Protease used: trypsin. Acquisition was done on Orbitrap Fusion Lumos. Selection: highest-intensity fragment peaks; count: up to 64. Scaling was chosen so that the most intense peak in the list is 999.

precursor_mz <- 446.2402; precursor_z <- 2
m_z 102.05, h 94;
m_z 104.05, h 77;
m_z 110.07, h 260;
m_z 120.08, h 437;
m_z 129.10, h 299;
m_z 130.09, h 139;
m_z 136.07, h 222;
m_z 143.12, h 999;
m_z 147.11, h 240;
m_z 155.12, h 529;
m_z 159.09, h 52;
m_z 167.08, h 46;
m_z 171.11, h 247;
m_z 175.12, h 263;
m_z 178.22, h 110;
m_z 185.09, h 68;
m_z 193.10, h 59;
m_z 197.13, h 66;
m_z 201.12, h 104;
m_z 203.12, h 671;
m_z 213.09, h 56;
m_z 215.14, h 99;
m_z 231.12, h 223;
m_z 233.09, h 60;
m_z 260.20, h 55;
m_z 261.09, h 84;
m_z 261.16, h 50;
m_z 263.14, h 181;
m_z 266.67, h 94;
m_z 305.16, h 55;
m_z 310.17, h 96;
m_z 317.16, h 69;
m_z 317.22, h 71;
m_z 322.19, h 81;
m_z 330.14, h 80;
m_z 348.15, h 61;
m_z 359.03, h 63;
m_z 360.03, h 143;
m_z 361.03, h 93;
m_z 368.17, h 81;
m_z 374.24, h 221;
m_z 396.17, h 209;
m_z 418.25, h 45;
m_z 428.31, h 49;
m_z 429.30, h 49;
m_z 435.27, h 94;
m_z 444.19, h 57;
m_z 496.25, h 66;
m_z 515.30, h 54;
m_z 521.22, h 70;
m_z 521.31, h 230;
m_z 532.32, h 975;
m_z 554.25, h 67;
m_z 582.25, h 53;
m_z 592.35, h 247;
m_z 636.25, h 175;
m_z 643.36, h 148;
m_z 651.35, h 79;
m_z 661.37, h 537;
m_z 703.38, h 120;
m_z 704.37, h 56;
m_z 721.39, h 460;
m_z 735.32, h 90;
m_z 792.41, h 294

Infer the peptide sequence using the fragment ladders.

The uncharged mass of the precursor at m/z 446.2402 (2+) is 890.466 Da.

y ions in order from the C-terminus, measured from water plus a proton (19.018):
y1 175.12: +156.10 = R
y2 322.19: +147.07 = F
y3 435.27: +113.08 = L/I
y4 532.32: +97.05 = P
y5 661.37: +129.05 = E
y6 792.41: +131.04 = M
From: last y ion; to: whole peptide (MH+); difference: 99.06 = V

The peptide that matches is VMEPLFR, with a calculated mass of 890.468 Da. These steps cannot tell L from I.

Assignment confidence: almost certain
Labelled peaks: 532.32 y4, 203.12 a2, 661.37 y5, 120.08 immonium F, 792.41 y6, 175.12 y1, 231.12 b2, 643.36 y5-H2O, 435.27 y3, 266.67 y4++, 102.05 immonium E, 322.19 y2, 104.05 immonium M, 305.16 y2-NH3, 515.30 y4-NH3, 418.25 y3-NH3